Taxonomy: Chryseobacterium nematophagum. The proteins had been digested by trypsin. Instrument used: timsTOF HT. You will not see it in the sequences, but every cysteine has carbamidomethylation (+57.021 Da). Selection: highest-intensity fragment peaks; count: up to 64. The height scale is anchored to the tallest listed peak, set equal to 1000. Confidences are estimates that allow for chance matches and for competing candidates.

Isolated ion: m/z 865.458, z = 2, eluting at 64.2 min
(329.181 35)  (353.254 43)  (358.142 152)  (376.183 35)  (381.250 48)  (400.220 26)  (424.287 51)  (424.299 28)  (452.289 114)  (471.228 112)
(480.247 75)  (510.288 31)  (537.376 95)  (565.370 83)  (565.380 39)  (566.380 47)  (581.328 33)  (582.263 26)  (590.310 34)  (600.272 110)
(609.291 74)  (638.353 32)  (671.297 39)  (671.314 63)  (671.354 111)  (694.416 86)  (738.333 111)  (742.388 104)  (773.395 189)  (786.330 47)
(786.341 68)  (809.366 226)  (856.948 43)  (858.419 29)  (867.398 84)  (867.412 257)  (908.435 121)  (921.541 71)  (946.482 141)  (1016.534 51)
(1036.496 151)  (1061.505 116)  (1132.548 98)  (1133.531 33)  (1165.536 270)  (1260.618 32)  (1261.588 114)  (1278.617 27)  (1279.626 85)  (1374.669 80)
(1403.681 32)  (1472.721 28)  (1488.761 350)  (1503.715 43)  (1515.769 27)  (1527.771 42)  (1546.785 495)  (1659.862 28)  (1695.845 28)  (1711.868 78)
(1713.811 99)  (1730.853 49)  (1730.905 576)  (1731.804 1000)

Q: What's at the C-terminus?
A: Residue: lysine (K).

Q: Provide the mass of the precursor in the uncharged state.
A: Computed: 1728.901 Da. Method: (m/z − 1.00728) × 2.

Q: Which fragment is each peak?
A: y4 480.247, y5 609.291, y6 738.333, y7 809.366, y8 908.435, y9 1036.496, y10 1165.536, y11 1278.617, y13 1488.761, y14^2+ 773.395, b5 452.289, b6 565.370, b7 694.416, b9 921.541, y11-H2O 1260.618, y11-NH3 1261.588, y12-NH3 1374.669, y14-H2O 1527.771, a6 537.376, parent-NH3^2+ 856.948, int. LGPI 381.250, int. PIIEQ 581.328

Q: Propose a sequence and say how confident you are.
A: ALGPIIEQVAEEFEGK
Reliability: 99%
Not ruled out: none

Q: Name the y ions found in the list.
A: y4, y5, y6, y7, y8, y9, y10, y11, y13 and y14.

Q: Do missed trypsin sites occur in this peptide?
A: There are none.

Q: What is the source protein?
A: Thioredoxin (trxA, A0A3M7L998), residues 35 to 50.